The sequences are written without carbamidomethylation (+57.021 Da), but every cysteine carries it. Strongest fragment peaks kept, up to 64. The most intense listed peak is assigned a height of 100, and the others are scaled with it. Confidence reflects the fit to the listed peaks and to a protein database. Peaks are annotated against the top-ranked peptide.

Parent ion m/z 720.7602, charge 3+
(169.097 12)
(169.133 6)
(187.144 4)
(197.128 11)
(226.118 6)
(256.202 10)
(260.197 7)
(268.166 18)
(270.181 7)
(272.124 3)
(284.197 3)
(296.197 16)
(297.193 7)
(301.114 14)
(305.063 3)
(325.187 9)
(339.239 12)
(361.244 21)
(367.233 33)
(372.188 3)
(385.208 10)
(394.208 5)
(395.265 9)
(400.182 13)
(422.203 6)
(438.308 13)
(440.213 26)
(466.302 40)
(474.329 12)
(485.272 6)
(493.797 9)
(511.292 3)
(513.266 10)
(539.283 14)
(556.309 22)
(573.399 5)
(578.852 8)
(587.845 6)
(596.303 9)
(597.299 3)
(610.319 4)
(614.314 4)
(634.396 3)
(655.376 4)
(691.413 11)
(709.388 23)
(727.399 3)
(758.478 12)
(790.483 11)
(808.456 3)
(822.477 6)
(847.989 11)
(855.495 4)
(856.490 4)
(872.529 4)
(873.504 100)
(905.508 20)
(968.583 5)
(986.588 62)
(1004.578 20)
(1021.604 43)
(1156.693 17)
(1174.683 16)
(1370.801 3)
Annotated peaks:
- 260.197: y2
- 361.244: y3
- 474.329: y4
- 573.399: y5
- 758.478: y7
- 578.852: y10++
- 1370.801: y12
- 847.989: y16++
- 169.097: b2
- 268.166: b3
- 367.233: b4
- 466.302: b5
- 634.396: b7
- 691.413: b8
- 790.483: b9
- 905.508: b10
- 1004.578: b11
- 855.495: y8-NH3
- 968.583: y9-NH3
- 339.239: a4
- 438.308: a5
- 226.118: PAG internal
- 272.124: GVD internal
- 296.197: PVV internal
- 325.187: VPAG internal
- 395.265: PVVV internal
- 440.213: PAGVD internal
- 485.272: VDVK(carb) internal
- 539.283: PAGVDV internal
What it could be:
  APVVVPAGVDVK(carb)INGQVITIK (fairly confident)
Theoretical neutral mass: 2159.2678 Da
Precursor error: -4.2 ppm
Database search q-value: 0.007
Residues the ladder does not order: A1-P2, P6-A7, K12-N14, G15-Q16, I20-K21

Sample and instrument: Sample details: method: data-dependent acquisition. The protease here was trypsin. MS2 fragmentation method: HCD.